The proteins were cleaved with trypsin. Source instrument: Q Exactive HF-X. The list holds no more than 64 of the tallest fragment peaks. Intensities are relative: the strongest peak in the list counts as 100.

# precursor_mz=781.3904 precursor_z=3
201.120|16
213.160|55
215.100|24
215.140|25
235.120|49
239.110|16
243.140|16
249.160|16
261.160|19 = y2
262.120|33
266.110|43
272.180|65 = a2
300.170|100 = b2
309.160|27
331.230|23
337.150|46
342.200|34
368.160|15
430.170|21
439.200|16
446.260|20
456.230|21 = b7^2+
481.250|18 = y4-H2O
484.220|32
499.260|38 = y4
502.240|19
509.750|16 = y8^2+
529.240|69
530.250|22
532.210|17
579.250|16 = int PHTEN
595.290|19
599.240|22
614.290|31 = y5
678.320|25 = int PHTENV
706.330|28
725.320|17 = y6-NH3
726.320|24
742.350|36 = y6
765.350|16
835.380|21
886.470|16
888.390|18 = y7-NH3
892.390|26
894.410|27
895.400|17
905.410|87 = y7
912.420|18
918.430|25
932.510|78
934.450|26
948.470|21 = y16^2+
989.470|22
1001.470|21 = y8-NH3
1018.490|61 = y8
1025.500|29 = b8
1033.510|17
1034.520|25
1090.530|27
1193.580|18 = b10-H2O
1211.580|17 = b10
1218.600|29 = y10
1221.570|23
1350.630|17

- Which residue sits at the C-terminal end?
  K = lysine.

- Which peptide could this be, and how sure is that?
  LWFPHTENVSIIYQDHTNK [0.99]